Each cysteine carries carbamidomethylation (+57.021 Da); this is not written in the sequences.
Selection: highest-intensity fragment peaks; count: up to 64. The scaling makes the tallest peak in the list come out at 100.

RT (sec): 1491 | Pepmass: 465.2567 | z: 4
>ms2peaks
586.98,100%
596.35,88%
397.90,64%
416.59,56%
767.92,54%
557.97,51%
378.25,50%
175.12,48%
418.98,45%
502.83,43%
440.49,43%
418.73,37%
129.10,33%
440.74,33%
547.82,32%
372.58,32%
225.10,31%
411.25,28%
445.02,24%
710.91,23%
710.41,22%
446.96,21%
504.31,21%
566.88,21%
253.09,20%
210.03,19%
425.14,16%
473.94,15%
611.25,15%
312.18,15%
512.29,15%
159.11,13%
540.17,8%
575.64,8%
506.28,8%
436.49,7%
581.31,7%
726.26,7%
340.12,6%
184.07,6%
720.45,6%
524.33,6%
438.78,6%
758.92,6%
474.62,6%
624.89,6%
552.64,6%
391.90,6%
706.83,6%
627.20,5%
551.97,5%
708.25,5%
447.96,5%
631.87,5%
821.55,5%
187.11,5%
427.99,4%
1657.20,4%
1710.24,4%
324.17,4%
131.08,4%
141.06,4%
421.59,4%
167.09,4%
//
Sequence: VSHDGDDKKRPVIVHR
P(correct): 0.99
Formula: C79H132N28O24; Monoisotopic mass: 1856.9969 Da; Share of listed intensity explained: 65%; Bonds covered: 13 of 15; Taxon: Homo sapiens; Order not fixed by the main ion series: G5-D6, P11-V12
Ion assignments: 175.12 [y1], 312.18 [y2], 411.25 [y3], 524.33 [y4], 720.45 [y6], 438.78 [y7^2], 502.83 [y8^2], 566.88 [y9^2], 378.25 [y9^3], 416.59 [y10^3], 710.41 [y12^2], 473.94 [y12^3], 767.92 [y13^2], 512.29 [y13^3], 557.97 [y14^3], 418.73 [y14^4], 586.98 [y15^3], 440.49 [y15^4], 187.11 [b2], 324.17 [b3], 611.25 [b6], 726.26 [b7], 758.92 [y13-H2O^2], 708.25 [b7-H2O], 159.11 [a2], 225.10 [internal-SH], 253.09 [internal-HD], 340.12 [internal-SHD], 425.14 [internal-HDGD], 418.98 [y14^4 13C], 440.74 [y15^4 13C], 710.91 [y12^2 13C]

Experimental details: The analysed material came from Homo sapiens. Experimental condition: material: lung tissue; clinical group: lung adenocarcinoma tumor; method: nanoLC-MS/MS, Q Exactive Plus, data-dependent, label-free. The experiment used HCD for fragmentation.